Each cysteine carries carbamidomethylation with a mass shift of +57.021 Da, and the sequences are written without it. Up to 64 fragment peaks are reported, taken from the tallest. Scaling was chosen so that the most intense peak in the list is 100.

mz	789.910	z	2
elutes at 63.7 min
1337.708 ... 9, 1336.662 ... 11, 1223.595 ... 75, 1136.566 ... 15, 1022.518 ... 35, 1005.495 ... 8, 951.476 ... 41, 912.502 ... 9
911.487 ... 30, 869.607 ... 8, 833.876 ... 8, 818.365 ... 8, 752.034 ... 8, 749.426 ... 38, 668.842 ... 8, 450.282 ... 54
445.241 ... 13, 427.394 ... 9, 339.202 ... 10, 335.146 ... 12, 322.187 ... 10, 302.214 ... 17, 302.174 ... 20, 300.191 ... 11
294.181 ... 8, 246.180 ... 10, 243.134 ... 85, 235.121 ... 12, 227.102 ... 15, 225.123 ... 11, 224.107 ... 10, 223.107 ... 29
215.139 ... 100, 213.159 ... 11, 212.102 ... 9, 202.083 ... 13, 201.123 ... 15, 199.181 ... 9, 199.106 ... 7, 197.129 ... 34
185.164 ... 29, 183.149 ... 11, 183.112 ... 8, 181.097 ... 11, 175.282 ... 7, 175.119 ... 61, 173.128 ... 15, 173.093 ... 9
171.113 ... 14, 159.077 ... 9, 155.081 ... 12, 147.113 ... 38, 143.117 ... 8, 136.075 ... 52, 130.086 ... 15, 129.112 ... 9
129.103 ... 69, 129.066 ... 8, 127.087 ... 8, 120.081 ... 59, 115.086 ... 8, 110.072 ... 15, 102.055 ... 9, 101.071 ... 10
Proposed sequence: ELISNASDALDKFR [99%]
Modifications: none | Share of listed intensity explained: 52% | Cleavages seen: 9 of 13 | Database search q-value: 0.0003 | Source protein: Heat shock protein 90 (PTTT1_LOCUS36965, A0A8J9SS28) | Protein positions: 37-50 | Species: Phaeodactylum tricornutum | Stretches of unproven order: E1-L2, S7-D8, A9-D11
Peaks accounted for:
1337.708 ... 9 unassigned, 1336.662 ... 11 y12, 1223.595 ... 75 y11, 1136.566 ... 15 y10, 1022.518 ... 35 y9, 1005.495 ... 8 y9-NH3, 951.476 ... 41 y8, 912.502 ... 9 unassigned
911.487 ... 30 unassigned, 869.607 ... 8 unassigned, 833.876 ... 8 unassigned, 818.365 ... 8 unassigned, 752.034 ... 8 unassigned, 749.426 ... 38 y6, 668.842 ... 8 y12++, 450.282 ... 54 y3
445.241 ... 13 unassigned, 427.394 ... 9 unassigned, 339.202 ... 10 unassigned, 335.146 ... 12 unassigned, 322.187 ... 10 y2, 302.214 ... 17 unassigned, 302.174 ... 20 unassigned, 300.191 ... 11 unassigned
294.181 ... 8 unassigned, 246.180 ... 10 unassigned, 243.134 ... 85 b2, 235.121 ... 12 unassigned, 227.102 ... 15 unassigned, 225.123 ... 11 b2-H2O, 224.107 ... 10 unassigned, 223.107 ... 29 unassigned
215.139 ... 100 a2, 213.159 ... 11 unassigned, 212.102 ... 9 unassigned, 202.083 ... 13 internal SN, 201.123 ... 15 internal IS, 199.181 ... 9 unassigned, 199.106 ... 7 unassigned, 197.129 ... 34 unassigned
185.164 ... 29 unassigned, 183.149 ... 11 unassigned, 183.112 ... 8 internal IS-H2O, 181.097 ... 11 unassigned, 175.282 ... 7 unassigned, 175.119 ... 61 y1, 173.128 ... 15 internal IS-CO, 173.093 ... 9 unassigned
171.113 ... 14 unassigned, 159.077 ... 9 internal AS, 155.081 ... 12 unassigned, 147.113 ... 38 unassigned, 143.117 ... 8 unassigned, 136.075 ... 52 unassigned, 130.086 ... 15 unassigned, 129.112 ... 9 imm(R)
129.103 ... 69 unassigned, 129.066 ... 8 unassigned, 127.087 ... 8 unassigned, 120.081 ... 59 imm(F), 115.086 ... 8 unassigned, 110.072 ... 15 unassigned, 102.055 ... 9 a1, 101.071 ... 10 unassigned

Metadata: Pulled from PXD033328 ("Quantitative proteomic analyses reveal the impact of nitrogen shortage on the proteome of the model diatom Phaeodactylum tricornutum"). organism=Phaeodactylum tricornutum. The study provides a reference proteome of the model diatom Phaeodactylum tricornutum under nitrogen shortage. Cells were grown for 7 days in triplicate flasks in nitrogen-rich (10N10P) or nitrate-free (00N10P) artificial seawater medium, and proteomes were compared by label-free quantitative proteomics. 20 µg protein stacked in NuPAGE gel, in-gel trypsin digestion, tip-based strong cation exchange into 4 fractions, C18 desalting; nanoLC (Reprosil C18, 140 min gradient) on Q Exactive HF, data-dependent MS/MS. Sample details: strain: Pt1 CCMP2561; material: cells; time: 7 days. The protease here was trypsin. Data were collected with HCD fragmentation on Q Exactive HF.